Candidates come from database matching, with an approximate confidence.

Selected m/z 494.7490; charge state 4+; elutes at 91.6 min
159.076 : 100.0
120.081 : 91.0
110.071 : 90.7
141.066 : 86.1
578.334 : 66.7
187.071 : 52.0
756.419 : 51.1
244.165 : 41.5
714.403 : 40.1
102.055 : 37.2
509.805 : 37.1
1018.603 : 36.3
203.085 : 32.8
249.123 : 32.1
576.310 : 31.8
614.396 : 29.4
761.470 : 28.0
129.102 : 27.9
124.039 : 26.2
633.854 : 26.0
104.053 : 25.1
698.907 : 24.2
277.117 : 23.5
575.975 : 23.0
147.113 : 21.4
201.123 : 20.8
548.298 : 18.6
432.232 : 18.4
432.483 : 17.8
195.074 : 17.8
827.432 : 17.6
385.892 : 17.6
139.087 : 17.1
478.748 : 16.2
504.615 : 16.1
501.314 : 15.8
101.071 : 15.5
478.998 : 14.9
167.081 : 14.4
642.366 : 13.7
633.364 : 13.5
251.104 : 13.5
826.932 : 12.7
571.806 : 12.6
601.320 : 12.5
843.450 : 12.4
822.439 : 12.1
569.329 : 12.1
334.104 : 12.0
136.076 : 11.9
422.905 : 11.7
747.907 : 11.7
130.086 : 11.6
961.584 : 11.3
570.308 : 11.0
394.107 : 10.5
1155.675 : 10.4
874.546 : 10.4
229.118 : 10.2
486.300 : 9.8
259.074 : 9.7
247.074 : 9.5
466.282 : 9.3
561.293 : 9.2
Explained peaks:
* 147.113 = y(1)
* 244.165 = y(2)
* 501.314 = y(4)
* 614.396 = y(5)
* 761.470 = y(6)
* 874.546 = y(7)
* 961.584 = y(8)
* 1018.603 = y(9)
* 509.805 = y(9)^2
* 578.334 = y(10)^2
* 385.892 = y(10)^3
* 642.366 = y(11)^2
* 698.907 = y(12)^2
* 756.419 = y(13)^2
* 504.615 = y(13)^3
* 548.298 = y(14)^3
* 187.071 = b(2)
* 334.104 = b(3)
* 129.102 = y(1)-H2O
* 130.086 = y(1)-NH3
* 569.329 = y(10)-H2O^2
* 633.364 = y(11)-H2O^2
* 633.854 = y(11)-NH3^2
* 747.907 = y(13)-NH3^2
* 159.076 = a(2)
* 478.748 = prec-CH4SO^4
* 201.123 = internal SL
* 229.118 = internal DL
* 247.074 = internal MD
* 394.107 = internal M[Oxidation]MD
* 101.071 = immonium Q
* 102.055 = immonium E
* 104.053 = immonium M
* 110.071 = immonium H
* 120.081 = immonium F
* 478.998 = prec-CH4SO^4 iso1
Top candidate: GEM[Oxidation]MDLQHGSLFLRTPK [75%]; alternatively GEMM[Oxidation]DLQHGSLFLRTPK [25%]
Measured neutral mass: 1974.967 Da

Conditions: The biological source of the sample is Homo sapiens. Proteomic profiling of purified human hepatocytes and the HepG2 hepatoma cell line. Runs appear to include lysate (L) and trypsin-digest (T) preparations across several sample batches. The digesting enzyme was trypsin. How were the ions fragmented? By HCD.